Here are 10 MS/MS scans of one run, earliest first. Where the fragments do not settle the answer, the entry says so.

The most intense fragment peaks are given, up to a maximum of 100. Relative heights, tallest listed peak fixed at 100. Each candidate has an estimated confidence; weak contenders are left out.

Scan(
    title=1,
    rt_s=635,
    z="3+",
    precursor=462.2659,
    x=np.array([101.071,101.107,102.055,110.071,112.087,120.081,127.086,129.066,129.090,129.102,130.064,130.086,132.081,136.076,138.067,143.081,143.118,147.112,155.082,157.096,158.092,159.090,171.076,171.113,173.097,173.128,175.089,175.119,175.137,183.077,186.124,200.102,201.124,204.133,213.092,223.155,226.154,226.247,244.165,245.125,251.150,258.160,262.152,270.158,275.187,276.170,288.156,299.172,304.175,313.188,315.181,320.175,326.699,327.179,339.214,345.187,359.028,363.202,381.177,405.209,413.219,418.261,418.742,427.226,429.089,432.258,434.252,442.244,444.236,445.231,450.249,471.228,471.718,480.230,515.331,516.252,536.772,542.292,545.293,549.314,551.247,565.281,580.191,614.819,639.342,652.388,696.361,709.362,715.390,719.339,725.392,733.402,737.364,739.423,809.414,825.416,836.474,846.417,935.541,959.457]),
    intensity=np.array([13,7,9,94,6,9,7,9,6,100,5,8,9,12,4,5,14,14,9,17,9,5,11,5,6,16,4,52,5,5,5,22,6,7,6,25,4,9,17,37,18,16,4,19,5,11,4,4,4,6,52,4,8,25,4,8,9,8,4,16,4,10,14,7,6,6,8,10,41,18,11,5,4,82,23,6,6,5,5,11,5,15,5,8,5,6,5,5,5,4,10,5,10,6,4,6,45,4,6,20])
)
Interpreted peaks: 175.119 y1+ +R; 515.331 y5+; 652.388 y6+ +H; 326.699 y6++; 739.423 y7+ +S; 836.474 y8+ +P; 418.742 y8++; 935.541 y9+ +V; 251.150 b2+ +HL; 450.249 b4+ +AQ; 549.314 b5+ +V; 733.402 b7+ +PS; 158.092 y1-NH3+; 304.175 b3-H2O+; 715.390 b7-H2O+; 223.155 a2+; 299.172 int AQV; 313.188 int LAQ; 101.071 immonium Q; 110.071 immonium H; 112.087 immonium R-NH3
Peptide matches:
  HLAQVPSHAVVAR, probability 0.99
Matched intensity: 29%; Backbone bonds with an ion: 7 of 12

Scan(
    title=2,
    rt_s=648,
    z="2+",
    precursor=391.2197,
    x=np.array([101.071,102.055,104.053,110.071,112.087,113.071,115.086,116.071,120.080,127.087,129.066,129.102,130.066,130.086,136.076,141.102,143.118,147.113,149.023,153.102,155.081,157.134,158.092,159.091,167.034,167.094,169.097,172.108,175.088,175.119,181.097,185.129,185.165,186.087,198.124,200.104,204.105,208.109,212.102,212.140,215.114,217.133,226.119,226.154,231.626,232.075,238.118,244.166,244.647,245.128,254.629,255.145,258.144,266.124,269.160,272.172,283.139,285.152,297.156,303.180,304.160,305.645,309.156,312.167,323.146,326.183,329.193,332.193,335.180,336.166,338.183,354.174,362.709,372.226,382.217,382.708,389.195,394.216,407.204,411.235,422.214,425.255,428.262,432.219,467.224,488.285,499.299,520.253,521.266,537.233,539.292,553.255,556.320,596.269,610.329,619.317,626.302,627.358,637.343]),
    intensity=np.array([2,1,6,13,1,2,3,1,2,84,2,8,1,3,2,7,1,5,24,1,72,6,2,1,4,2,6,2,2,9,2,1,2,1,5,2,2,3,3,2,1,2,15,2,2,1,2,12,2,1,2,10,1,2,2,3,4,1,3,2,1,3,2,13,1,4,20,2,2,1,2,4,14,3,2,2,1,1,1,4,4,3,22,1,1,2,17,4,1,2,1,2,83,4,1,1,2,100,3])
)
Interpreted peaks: 175.119 y1+ +R; 272.172 y2+ +P; 329.193 y3+ +G; 428.262 y4+ +V; 499.299 y5+ +A; 556.320 y6+ +G; 627.358 y7+ +A; 362.709 y8++ +P; 155.081 b2+ +GP; 226.119 b3+ +A; 283.139 b4+ +G; 354.174 b5+ +A; 158.092 y1-NH3+; 255.145 y2-NH3+; 312.167 y3-NH3+; 411.235 y4-NH3+; 539.292 y6-NH3+; 610.329 y7-NH3+; 208.109 b3-H2O+; 336.166 b5-H2O+; 127.087 a2+; 198.124 a3+; 326.183 a5+; 382.217 precursor-H2O++; 382.708 precursor-NH3++; 101.071 int AG-CO; 129.066 int AG; 141.102 int PA-CO; 169.097 int PA; 200.104 int AGA; 297.156 int PAGA; 112.087 immonium R-NH3
Peptide matches:
  GPAGAVGPR, probability 0.99
Matched intensity: 73%; Backbone bonds with an ion: 8 of 8; Protein's organism: Homo sapiens

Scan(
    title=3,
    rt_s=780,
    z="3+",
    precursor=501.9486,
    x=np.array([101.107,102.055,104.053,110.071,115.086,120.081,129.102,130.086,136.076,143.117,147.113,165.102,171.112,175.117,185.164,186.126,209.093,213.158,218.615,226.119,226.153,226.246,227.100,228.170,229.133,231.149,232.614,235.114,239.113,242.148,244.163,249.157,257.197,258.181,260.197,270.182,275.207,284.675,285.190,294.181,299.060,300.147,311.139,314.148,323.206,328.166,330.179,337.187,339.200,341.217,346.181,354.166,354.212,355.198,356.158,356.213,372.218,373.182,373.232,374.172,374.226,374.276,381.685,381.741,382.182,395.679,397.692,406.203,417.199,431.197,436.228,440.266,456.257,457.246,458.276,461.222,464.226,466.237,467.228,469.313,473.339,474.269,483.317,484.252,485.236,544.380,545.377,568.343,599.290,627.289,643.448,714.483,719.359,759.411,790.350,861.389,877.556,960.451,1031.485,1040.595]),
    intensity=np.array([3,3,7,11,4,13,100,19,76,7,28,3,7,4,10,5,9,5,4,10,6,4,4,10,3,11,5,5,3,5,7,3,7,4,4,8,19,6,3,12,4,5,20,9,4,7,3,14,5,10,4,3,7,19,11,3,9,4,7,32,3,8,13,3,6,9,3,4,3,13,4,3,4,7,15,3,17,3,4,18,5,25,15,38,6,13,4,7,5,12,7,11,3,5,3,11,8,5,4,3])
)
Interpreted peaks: 147.113 y1+ +K; 275.207 y2+ +K; 374.276 y3+ +V; 473.339 y4+ +V; 544.380 y5+ +A; 643.448 y6+ +V; 714.483 y7+ +A; 877.556 y8+ +Y; 1040.595 y9+ +Y; 226.119 b2+ +PQ; 464.226 b4+ +TH; 232.614 b4++; 627.289 b5+ +Y; 314.148 b5++; 790.350 b6+ +Y; 395.679 b6++; 861.389 b7+ +A; 431.197 b7++; 960.451 b8+ +V; 1031.485 b9+ +A; 129.102 y1-H2O+; 130.086 y1-NH3+; 257.197 y2-H2O+; 258.181 y2-NH3+; 209.093 b2-NH3+; 436.228 a4+; 599.290 a5+; 242.148 int AVA; 270.182 int VAV; 341.217 int AVAV; 101.107 immonium K; 110.071 immonium H; 136.076 immonium Y
Peptide matches:
  PQTHYYAVAVVKK, probability 0.99
Matched intensity: 48%; Backbone bonds with an ion: 10 of 12; Protein's organism: Bos taurus

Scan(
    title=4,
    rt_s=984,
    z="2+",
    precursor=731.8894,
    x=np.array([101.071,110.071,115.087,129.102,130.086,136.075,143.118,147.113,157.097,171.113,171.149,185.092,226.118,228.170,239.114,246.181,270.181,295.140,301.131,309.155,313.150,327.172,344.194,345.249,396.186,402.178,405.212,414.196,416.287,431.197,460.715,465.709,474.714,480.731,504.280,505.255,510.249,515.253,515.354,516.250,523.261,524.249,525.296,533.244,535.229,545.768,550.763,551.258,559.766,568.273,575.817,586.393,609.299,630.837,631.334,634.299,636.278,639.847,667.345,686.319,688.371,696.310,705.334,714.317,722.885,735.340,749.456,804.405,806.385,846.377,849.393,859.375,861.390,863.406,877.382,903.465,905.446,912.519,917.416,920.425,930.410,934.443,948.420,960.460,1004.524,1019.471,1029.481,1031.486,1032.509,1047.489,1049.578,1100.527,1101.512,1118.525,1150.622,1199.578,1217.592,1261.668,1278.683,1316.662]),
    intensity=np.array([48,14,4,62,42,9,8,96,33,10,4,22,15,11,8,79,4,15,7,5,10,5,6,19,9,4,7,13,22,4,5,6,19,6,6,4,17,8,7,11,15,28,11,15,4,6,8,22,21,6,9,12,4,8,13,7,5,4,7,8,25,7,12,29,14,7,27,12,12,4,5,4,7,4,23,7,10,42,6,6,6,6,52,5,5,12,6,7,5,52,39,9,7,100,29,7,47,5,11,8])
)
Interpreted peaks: 147.113 y1+ +K; 246.181 y2+ +V; 345.249 y3+ +V; 416.287 y4+ +A; 515.354 y5+ +V; 586.393 y6+ +A; 749.456 y7+ +Y; 912.519 y8+ +Y; 1049.578 y9+ +H; 525.296 y9++; 1150.622 y10+ +T; 575.817 y10++; 1278.683 y11+ +Q; 639.847 y11++; 688.371 y12++ +P; 185.092 b2+ +SP; 313.150 b3+ +Q; 414.196 b4+ +T; 551.258 b5+ +H; 714.317 b6+ +Y; 877.382 b7+ +Y; 948.420 b8+ +A; 474.714 b8++; 1047.489 b9+ +V; 524.249 b9++; 1118.525 b10+ +A; 559.766 b10++; 1217.592 b11+ +V; 609.299 b11++; 1316.662 b12+ +V; 129.102 y1-H2O+; 130.086 y1-NH3+; 228.170 y2-H2O+; 1261.668 y11-NH3+; 630.837 y11-H2O++; 631.334 y11-NH3++; 295.140 b3-H2O+; 396.186 b4-H2O+; 533.244 b5-H2O+; 696.310 b6-H2O+; 859.375 b7-H2O+; 930.410 b8-H2O+; 465.709 b8-H2O++; 1029.481 b9-H2O+; 550.763 b10-H2O++; 1199.578 b11-H2O+; 157.097 a2+; 523.261 a5+; 849.393 a7+; 920.425 a8+; 722.885 precursor-H2O++; 143.118 int AV-CO; 171.113 int AV; 226.118 int PQ; 239.114 int TH; 270.181 int VAV; 301.131 int HY; 402.178 int THY; 405.212 int YAVA; 535.229 int HYYA; 101.071 immonium Q; 110.071 immonium H; 136.075 immonium Y
Peptide matches:
  SPQTHYYAVAVVK, probability 0.99
Matched intensity: 83%; Backbone bonds with an ion: 12 of 12

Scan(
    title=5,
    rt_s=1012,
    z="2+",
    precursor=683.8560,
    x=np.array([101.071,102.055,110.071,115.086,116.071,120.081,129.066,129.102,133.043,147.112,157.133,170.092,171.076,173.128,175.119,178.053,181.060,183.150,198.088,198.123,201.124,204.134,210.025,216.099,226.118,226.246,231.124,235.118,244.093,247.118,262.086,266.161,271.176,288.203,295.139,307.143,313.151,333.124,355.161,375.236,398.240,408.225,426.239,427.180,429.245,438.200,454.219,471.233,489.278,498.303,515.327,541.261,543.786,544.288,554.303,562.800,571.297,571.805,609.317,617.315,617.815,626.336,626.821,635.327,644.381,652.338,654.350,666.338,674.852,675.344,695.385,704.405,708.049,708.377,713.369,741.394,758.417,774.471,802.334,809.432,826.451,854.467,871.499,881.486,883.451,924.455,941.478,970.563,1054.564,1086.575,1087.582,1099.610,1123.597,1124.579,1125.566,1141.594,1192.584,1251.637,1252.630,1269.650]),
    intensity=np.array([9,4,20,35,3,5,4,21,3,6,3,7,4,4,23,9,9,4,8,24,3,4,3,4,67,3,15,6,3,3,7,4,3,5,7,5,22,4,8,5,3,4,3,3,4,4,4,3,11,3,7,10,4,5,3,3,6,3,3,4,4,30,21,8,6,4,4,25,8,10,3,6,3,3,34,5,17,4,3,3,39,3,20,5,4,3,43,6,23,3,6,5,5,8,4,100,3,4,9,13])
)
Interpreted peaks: 175.119 y1+ +R; 288.203 y2+ +L; 375.236 y3+ +S; 489.278 y4+ +N; 626.336 y5+ +H; 713.369 y6+ +S; 826.451 y7+ +L; 941.478 y8+ +D; 1054.564 y9+ +L; 1141.594 y10+ +S; 571.297 y10++; 1269.650 y11+ +Q; 635.327 y11++; 226.118 b2+ +PQ; 313.151 b3+ +S; 426.239 b4+ +L; 541.261 b5+ +D; 654.350 b6+ +L; 1192.584 b11+; 271.176 y2-NH3+; 809.432 y7-NH3+; 924.455 y8-NH3+; 1251.637 y11-H2O+; 1252.630 y11-NH3+; 626.821 y11-NH3++; 295.139 b3-H2O+; 408.225 b4-H2O+; 198.123 a2+; 398.240 a4+; 674.852 precursor-H2O++; 675.344 precursor-NH3++; 173.128 int SL-CO; 198.088 int QS-H2O; 201.124 int SL; 216.099 int QS; 101.071 immonium Q; 110.071 immonium H
Peptide matches:
  PQSLDLSHNSLR, probability 0.99
Matched intensity: 61%; Backbone bonds with an ion: 11 of 11

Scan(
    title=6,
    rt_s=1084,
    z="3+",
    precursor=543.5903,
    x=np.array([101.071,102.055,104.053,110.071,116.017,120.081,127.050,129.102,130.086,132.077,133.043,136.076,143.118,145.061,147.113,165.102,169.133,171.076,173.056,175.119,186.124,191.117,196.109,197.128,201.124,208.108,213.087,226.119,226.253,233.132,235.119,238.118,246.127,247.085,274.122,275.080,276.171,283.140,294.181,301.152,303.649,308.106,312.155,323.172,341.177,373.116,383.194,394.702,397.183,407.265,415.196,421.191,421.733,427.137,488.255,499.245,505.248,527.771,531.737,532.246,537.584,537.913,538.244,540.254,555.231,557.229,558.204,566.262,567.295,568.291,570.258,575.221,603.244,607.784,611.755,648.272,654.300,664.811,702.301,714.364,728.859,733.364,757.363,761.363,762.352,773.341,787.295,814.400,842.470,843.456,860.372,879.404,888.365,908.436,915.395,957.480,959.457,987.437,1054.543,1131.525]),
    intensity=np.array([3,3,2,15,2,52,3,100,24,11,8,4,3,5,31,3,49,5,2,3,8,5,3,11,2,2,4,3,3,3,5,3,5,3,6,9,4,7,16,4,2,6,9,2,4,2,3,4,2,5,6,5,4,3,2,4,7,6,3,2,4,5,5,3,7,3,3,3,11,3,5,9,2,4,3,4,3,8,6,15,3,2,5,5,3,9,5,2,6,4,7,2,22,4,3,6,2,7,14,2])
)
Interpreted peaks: 147.113 y1+ +K; 294.181 y2+ +F; 407.265 y3+ +L; 567.295 y4+ +C[+57.0215]; 714.364 y5+ +F; 842.470 y6+ +K; 421.733 y6++; 957.480 y7+ +D; 1054.543 y8+ +P; 527.771 y8++; 607.784 y9++ +C[+57.0215]; 664.811 y10++ +N; 728.859 y11++ +K; 757.363 y12++ +G; 505.248 y12+++; 173.056 b2+ +N[+0.9840]G; 301.152 b3+ +K; 415.196 b4+ +N; 575.221 b5+ +C[+57.0215]; 787.295 b7+ +PD; 915.395 b8+ +K; 531.737 b9++ +F; 611.755 b10++ +C[+57.0215]; 129.102 y1-H2O+; 130.086 y1-NH3+; 276.171 y2-H2O+; 283.140 b3-H2O+; 397.183 b4-H2O+; 558.204 b5-NH3+; 603.244 b10-NH3++; 145.061 a2+; 537.584 precursor-H2O+++; 537.913 precursor-NH3+++; 373.116 int C[+57.0215]PD; 421.191 int FC[+57.0215]L; 761.363 int PDKFC[+57.0215]L; 120.081 immonium F; 133.043 immonium C(cam); 538.244 precursor-NH3+++ iso1
Peptide matches:
  N[+0.9840]GKNC[+57.0215]PDKFC[+57.0215]LFK, probability 0.99
Matched intensity: 56%; Backbone bonds with an ion: 12 of 12

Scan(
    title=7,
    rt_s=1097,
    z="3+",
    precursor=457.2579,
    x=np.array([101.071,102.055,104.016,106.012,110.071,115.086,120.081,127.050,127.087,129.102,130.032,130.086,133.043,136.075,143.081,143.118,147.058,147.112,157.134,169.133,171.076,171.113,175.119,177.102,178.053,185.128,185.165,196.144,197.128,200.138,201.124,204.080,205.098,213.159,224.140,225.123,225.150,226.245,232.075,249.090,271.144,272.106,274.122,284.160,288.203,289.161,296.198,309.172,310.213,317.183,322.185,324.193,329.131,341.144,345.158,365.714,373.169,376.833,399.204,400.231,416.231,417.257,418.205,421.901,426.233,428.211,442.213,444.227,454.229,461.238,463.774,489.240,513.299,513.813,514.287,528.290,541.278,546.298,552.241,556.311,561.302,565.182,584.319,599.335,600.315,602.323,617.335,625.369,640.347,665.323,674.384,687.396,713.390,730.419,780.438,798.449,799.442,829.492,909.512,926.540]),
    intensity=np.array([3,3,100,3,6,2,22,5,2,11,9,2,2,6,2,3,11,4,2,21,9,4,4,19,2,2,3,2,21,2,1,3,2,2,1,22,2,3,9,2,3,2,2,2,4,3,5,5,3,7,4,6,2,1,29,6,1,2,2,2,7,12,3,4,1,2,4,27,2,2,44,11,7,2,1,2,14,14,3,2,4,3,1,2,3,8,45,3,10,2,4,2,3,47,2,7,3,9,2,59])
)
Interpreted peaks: 147.112 y1+ +K; 417.257 y3+ +NR; 546.298 y4+ +E; 617.335 y5+ +A; 309.172 y5++; 730.419 y6+ +L; 365.714 y6++; 829.492 y7+ +V; 926.540 y8+ +P; 463.774 y8++; 232.075 b2+ +C[+71.0371]G; 345.158 b3+ +L; 444.227 b4+ +V; 541.278 b5+ +P; 640.347 b6+ +V; 129.102 y1-H2O+; 130.086 y1-NH3+; 400.231 y3-NH3+; 528.290 y4-H2O+; 600.315 y5-NH3+; 713.390 y6-NH3+; 909.512 y8-NH3+; 147.058 a1+; 204.080 a2+; 416.231 a4+; 143.118 int GL-CO; 157.134 int LA-CO; 169.133 int VP-CO; 171.113 int GL; 185.128 int LA; 185.165 int LV-CO; 197.128 int VP; 213.159 int LV; 296.198 int VPV; 310.213 int LVP; 428.211 int LAEN; 102.055 immonium E
Peptide matches:
  C[+71.0371]GLVPVLAENRK, probability 0.70
  another sequence or form, probability 0.30

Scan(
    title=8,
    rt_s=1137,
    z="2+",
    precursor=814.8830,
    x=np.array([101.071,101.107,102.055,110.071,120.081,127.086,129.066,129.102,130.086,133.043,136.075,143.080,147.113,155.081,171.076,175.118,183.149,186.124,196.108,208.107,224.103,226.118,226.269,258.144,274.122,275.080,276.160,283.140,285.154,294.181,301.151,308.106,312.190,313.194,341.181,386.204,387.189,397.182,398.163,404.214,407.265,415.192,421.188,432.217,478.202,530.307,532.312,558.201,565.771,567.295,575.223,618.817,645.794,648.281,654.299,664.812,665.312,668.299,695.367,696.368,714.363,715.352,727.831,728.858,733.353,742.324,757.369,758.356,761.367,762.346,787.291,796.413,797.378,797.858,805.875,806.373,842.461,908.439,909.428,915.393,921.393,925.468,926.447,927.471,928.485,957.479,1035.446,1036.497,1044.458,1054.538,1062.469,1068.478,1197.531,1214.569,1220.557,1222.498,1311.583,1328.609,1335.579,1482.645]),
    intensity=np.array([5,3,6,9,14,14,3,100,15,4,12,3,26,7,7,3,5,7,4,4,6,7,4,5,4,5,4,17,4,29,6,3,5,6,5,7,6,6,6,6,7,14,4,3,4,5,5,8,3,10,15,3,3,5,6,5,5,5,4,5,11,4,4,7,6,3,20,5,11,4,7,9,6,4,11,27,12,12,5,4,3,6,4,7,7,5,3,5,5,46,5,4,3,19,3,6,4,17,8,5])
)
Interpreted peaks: 147.113 y1+ +K; 294.181 y2+ +F; 407.265 y3+ +L; 567.295 y4+ +C[+57.0215]; 714.363 y5+ +F; 842.461 y6+ +K; 957.479 y7+ +D; 1054.538 y8+ +P; 1214.569 y9+ +C[+57.0215]; 1328.609 y10+ +N; 664.812 y10++; 728.858 y11++ +K; 757.369 y12++ +G; 301.151 b3+ +N[+0.9840]GK; 415.192 b4+ +N; 575.223 b5+ +C[+57.0215]; 915.393 b8+ +PDK; 1062.469 b9+ +F; 1222.498 b10+ +C[+57.0215]; 1335.579 b11+ +L; 668.299 b11++; 1482.645 b12+ +F; 129.102 y1-H2O+; 130.086 y1-NH3+; 1197.531 y9-NH3+; 1311.583 y10-NH3+; 283.140 b3-H2O+; 397.182 b4-H2O+; 398.163 b4-NH3+; 558.201 b5-NH3+; 1044.458 b9-H2O+; 805.875 precursor-H2O++; 806.373 precursor-NH3++; 186.124 int GK; 274.122 int C[+57.0215]L; 275.080 int NC[+57.0215]; 308.106 int FC[+57.0215]; 341.181 int PDK; 421.188 int FC[+57.0215]L; 648.281 int PDKFC[+57.0215]; 761.367 int PDKFC[+57.0215]L; 101.107 immonium K; 120.081 immonium F; 133.043 immonium C(cam); 665.312 y10++ iso1
Peptide matches:
  N[+0.9840]GKNC[+57.0215]PDKFC[+57.0215]LFK, probability 0.99
Matched intensity: 65%; Backbone bonds with an ion: 12 of 12

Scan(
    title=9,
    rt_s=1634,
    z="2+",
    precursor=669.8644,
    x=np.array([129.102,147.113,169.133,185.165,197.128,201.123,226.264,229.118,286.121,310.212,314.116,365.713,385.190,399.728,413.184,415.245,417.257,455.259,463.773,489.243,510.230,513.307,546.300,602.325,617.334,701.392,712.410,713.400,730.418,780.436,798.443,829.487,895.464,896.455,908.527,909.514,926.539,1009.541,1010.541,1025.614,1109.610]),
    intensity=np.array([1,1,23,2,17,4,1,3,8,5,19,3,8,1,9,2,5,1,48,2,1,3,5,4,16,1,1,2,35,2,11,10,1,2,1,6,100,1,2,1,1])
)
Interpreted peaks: 147.113 y1+ +K; 417.257 y3+ +NR; 546.300 y4+ +E; 617.334 y5+ +A; 730.418 y6+ +L; 365.713 y6++; 829.487 y7+ +V; 415.245 y7++; 926.539 y8+ +P; 463.773 y8++; 1025.614 y9+ +V; 513.307 y9++; 314.116 b3+ +C[+39.9949]GL; 413.184 b4+ +V; 129.102 y1-H2O+; 712.410 y6-H2O+; 908.527 y8-H2O+; 909.514 y8-NH3+; 455.259 y8-NH3++; 286.121 a3+; 385.190 a4+; 169.133 int VP-CO; 197.128 int VP; 310.212 int LVP
Peptide matches:
  C[+39.9949]GLVPVLAENRK, probability 0.70
  another sequence or form, probability 0.30

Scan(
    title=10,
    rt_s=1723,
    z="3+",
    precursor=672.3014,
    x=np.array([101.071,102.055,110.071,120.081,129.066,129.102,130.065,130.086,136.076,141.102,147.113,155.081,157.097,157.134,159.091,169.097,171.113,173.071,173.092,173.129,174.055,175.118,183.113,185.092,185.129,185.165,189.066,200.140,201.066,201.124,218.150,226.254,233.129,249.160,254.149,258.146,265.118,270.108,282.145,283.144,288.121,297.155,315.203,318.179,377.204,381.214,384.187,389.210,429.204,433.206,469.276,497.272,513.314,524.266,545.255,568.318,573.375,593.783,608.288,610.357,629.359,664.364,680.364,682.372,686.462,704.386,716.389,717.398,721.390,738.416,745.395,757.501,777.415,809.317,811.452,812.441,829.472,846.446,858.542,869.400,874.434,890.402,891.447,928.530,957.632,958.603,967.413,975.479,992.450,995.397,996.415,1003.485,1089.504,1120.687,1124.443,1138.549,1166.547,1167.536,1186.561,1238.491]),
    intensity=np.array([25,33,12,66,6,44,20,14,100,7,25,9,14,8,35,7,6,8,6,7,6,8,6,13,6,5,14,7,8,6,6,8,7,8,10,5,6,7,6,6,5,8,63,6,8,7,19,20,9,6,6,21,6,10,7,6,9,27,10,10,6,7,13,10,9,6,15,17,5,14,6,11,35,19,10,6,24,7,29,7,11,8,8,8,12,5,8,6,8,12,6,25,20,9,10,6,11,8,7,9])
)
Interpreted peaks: 147.113 y1+ +K; 377.204 y3+ +TE; 524.266 y4+ +F; 680.364 y6+ +GV; 777.415 y7+ +P; 389.210 y7++; 891.447 y8+ +N; 809.317 b6+; 995.397 b7+ +W; 1124.443 b8+ +E; 1238.491 b9+ +N; 129.102 y1-H2O+; 130.086 y1-NH3+; 258.146 y2-H2O+; 874.434 y8-NH3+; 1003.485 y9-NH3+; 254.149 int PGV; 102.055 immonium E; 120.081 immonium F; 159.091 immonium W
Peptide matches:
  DGDRFW[+31.9898]WENPGVFTEK, probability 0.80
  another sequence or form, probability 0.20

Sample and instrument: Proteolytic enzyme: trypsin. Instrument = Orbitrap Exploris 480.